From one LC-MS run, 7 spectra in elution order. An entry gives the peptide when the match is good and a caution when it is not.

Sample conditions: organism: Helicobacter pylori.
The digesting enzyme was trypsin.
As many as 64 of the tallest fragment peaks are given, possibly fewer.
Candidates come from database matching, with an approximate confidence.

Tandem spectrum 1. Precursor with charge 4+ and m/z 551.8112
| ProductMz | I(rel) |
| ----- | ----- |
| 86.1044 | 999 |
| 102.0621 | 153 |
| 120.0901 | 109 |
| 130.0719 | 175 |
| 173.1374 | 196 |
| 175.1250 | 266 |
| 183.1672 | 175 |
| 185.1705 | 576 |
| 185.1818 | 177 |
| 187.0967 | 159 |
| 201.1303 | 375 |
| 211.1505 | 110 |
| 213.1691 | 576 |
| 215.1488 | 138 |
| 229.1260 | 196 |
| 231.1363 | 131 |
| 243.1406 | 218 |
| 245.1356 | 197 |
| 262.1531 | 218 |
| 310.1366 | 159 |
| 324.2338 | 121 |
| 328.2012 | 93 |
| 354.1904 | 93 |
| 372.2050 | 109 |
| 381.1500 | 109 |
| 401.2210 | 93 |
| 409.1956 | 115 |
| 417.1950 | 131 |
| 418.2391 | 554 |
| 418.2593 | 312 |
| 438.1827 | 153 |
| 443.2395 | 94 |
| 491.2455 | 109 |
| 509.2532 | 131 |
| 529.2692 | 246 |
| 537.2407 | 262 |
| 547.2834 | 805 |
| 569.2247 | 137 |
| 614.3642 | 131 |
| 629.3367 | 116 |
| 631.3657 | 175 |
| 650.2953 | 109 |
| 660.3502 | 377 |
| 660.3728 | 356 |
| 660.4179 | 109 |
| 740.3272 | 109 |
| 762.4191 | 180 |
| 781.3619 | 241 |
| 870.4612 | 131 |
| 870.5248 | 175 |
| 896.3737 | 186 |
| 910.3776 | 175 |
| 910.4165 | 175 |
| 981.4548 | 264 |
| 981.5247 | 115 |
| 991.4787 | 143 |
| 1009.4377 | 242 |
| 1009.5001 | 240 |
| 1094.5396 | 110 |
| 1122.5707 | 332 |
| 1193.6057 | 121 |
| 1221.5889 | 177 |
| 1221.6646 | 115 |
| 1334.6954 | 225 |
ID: IVIDLMGADHGVLPIIEGVSR
Reliability: good, 90%
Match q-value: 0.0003
Peaks accounted for: y1 (175.1250), a2 (185.1705), b2 (213.1691), y2-NH3 (245.1356), y2 (262.1531), int. LPI (324.2338), int. GADH (381.1500), y4-NH3 (401.2210), y4 (418.2391), y5-H2O (529.2692), y5 (547.2834), y6 (660.3728), y8 (870.5248), b11 (1122.5707), b12 (1221.6646), b13 (1334.6954)

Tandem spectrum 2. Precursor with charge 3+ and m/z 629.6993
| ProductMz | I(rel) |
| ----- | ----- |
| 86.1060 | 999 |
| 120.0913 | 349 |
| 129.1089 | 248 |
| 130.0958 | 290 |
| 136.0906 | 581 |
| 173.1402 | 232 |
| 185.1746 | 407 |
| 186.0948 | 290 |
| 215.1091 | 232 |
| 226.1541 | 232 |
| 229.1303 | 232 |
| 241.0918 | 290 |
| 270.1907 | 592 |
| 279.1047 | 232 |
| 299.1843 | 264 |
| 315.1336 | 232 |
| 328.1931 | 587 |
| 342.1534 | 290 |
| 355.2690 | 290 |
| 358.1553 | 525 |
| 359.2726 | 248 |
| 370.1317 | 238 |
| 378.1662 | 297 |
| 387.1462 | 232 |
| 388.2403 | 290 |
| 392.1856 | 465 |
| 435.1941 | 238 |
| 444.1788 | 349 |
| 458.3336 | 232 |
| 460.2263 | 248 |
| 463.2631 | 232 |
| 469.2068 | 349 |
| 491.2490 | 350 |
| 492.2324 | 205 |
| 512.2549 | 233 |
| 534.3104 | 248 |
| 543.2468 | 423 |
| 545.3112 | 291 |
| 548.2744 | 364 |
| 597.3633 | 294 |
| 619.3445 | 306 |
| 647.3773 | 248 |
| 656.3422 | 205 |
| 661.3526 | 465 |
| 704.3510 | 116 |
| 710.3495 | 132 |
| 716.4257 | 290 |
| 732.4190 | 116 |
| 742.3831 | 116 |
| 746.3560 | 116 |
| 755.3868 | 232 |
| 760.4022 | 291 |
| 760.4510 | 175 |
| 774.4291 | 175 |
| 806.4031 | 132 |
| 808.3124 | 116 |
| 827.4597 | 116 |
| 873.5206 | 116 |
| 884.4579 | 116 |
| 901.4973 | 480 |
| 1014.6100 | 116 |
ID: IGVIVDYLIGQEEVVIK
Reliability: firm, 99%
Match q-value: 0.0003
Peaks accounted for: b3 (270.1907), y3 (359.2726), y4 (458.3336), b6 (597.3633), y6 (716.4257), b7 (760.4022), y7-NH3 (827.4597), b8 (873.5206), y8-NH3 (884.4579), y8 (901.4973), y9 (1014.6100)

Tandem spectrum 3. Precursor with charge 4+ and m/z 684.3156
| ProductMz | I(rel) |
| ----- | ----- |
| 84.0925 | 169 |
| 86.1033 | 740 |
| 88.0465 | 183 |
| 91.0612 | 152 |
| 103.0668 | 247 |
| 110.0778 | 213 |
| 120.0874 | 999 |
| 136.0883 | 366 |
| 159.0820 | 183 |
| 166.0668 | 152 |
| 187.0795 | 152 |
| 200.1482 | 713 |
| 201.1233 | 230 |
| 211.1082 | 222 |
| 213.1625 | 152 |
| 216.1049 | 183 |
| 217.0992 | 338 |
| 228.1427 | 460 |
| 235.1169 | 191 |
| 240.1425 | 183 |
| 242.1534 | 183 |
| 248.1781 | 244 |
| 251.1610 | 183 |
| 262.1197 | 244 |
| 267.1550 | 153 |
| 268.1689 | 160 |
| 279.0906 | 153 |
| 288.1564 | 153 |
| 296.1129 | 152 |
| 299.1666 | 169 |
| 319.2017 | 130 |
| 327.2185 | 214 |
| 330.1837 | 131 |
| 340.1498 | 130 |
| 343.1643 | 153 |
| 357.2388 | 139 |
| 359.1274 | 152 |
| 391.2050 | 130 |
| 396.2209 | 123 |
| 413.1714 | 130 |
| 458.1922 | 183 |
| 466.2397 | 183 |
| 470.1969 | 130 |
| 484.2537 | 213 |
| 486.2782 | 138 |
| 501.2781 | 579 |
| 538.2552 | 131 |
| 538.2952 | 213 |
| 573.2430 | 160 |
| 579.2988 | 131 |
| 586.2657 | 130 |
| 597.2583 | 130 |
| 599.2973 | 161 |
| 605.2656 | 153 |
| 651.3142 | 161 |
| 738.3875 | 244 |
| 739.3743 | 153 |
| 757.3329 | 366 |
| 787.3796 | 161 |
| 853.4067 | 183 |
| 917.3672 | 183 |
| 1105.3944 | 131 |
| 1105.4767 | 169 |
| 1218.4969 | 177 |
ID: NLVGGEDFFTDLAHLNAYC[Carbamidomethyl]YDATK
Reliability: tentative, 60%
Alternatives: anything else, tentative, 40%
Peaks accounted for: b2-NH3 (211.1082), b2 (228.1427), y3 (319.2017), y5-H2O (579.2988), y6 (757.3329), y9 (1105.4767)

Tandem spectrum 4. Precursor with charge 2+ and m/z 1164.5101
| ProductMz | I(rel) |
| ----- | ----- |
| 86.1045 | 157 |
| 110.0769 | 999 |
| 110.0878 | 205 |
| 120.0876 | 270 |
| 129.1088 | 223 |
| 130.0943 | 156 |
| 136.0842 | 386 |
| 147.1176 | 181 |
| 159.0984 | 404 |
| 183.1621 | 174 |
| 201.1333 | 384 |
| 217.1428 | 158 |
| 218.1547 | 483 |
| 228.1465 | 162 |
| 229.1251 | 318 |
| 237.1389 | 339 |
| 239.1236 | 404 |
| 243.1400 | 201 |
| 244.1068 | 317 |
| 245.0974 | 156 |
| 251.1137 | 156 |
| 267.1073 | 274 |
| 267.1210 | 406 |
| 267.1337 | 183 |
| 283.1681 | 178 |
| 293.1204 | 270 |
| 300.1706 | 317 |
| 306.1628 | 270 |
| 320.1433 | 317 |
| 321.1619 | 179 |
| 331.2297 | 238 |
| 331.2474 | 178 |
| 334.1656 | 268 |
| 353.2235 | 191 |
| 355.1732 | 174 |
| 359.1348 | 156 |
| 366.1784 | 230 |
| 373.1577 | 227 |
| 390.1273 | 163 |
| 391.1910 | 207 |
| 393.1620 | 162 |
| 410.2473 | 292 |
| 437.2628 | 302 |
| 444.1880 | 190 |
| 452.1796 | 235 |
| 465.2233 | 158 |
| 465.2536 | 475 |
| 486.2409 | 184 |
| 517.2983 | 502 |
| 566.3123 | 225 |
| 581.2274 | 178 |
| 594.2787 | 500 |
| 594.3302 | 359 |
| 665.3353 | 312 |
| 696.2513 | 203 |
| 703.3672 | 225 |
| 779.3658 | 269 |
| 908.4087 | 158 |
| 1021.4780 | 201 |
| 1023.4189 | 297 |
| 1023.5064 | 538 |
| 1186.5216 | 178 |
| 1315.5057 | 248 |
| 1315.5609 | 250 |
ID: DLVYEANEDYEHFWGELAK
Reliability: good, 90%
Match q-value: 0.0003
Peaks accounted for: y1 (147.1176), a2 (201.1333), y2 (218.1547), b2 (229.1251), y3 (331.2297), y5 (517.2983), y6 (703.3672)

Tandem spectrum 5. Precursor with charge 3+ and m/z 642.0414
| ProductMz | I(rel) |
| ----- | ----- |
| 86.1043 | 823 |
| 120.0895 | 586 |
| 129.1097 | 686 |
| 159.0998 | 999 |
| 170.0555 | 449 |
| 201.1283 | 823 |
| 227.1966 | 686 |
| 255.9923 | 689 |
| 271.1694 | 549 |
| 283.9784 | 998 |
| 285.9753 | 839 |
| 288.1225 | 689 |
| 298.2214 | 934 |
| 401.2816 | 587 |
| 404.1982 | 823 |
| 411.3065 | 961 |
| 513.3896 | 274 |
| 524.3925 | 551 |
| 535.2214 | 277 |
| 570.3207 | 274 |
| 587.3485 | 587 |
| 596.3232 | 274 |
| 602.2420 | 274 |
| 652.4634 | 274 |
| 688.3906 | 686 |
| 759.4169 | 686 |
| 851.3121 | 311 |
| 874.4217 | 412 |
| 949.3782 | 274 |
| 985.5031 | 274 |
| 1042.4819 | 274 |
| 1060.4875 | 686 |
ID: IAILLIQVGEDATGEILR
Reliability: good, 90%
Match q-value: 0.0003
Peaks accounted for: immonium R (129.1097), y2-NH3 (271.1694), b3 (298.2214), y3 (401.2816), b4 (411.3065), b5 (524.3925), y5-NH3 (570.3207), y5 (587.3485), y6 (688.3906), y7 (759.4169), y8 (874.4217), y9-H2O (985.5031), y10-H2O (1042.4819), y10 (1060.4875)

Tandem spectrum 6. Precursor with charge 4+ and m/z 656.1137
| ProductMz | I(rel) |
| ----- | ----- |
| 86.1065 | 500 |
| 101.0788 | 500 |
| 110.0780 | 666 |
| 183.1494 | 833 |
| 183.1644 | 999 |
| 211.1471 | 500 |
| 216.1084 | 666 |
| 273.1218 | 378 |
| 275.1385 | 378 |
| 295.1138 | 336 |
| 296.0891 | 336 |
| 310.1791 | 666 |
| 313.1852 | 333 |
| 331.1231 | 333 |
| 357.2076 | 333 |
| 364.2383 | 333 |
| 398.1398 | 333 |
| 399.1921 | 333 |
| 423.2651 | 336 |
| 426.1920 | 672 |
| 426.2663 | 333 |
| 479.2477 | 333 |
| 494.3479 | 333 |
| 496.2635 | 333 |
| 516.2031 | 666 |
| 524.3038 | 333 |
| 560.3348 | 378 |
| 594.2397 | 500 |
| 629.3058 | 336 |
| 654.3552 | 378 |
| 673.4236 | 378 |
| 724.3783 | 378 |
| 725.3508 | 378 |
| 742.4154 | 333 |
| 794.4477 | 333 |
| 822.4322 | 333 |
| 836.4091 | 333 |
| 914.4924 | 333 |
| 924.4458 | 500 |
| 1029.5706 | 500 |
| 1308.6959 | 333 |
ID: DANNTLIQALIPISQDLQIHIYK
Reliability: good, 90%
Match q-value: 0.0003
Peaks accounted for: a3 (273.1218), y2 (310.1791), int. IQA (313.1852), int. SQD (331.1231), int. IHI (364.2383), b4-NH3 (398.1398), y3 (423.2651), b5 (516.2031), y4 (560.3348), b6 (629.3058), int. PISQDL (654.3552), y5 (673.4236), b7-H2O (724.3783), b7-NH3 (725.3508), b9-NH3 (924.4458), y8 (1029.5706)

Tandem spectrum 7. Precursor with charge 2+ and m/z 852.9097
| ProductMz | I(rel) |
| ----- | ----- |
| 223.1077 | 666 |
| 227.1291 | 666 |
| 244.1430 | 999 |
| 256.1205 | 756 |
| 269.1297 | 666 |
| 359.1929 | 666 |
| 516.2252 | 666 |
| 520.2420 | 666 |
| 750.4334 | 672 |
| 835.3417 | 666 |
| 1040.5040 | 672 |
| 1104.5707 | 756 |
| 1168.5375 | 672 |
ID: QYEVSNYARGYQVK
Reliability: tentative, 60%
Alternatives: anything else, tentative, 40%
Peaks accounted for: b4 (520.2420), y6 (750.4334), b10 (1168.5375)